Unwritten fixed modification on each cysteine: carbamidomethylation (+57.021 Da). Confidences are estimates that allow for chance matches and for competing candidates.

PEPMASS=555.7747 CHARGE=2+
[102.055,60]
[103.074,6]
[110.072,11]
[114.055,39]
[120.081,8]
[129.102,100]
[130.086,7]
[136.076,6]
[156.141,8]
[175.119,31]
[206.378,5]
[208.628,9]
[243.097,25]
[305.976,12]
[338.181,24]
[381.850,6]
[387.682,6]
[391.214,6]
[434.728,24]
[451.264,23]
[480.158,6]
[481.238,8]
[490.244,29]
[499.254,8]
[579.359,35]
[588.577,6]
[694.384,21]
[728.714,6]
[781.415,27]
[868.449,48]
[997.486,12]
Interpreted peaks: 175.119 y1 +R | 338.181 y2 +Y | 451.264 y3 +L | 579.359 y4 +K | 694.384 y5 +D | 781.415 y6 +S | 391.214 y6(2+) | 868.449 y7 +S | 434.728 y7(2+) | 997.486 y8 +E | 499.254 y8(2+) | 114.055 b1 +[Acetyl]-A | 243.097 b2 +E | 490.244 y8-18(2+) | 102.055 imm E | 136.076 imm Y
Likeliest peptide: [Acetyl]-AESSDKLYR
Match probability: 99%
Other possibilities: n/a
Modified residues: acetylation on the N-terminus | Elemental formula: C47H75N13O18 | Calculated monoisotopic mass: 1109.5353 Da | Precursor error: -0.4 ppm | Organism: Homo sapiens | Precursor neutral mass: 1109.535 Da

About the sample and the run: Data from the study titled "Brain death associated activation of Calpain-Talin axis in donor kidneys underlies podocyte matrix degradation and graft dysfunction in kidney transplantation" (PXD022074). Sample: Homo sapiens. Biopsies homogenised in RIPA with inhibitors; pools of five per outcome separated by SDS-PAGE, lanes cut into horizontal slices, in-gel reduction, alkylation and trypsin digestion; nano-UHPLC-MS/MS on Q Exactive HF, label-free. Sample conditions: run type: fraction series; material: kidney cortex biopsy, pooled; fraction: gel slice 07. The protease used was trypsin. Spectrometer: Q Exactive HF.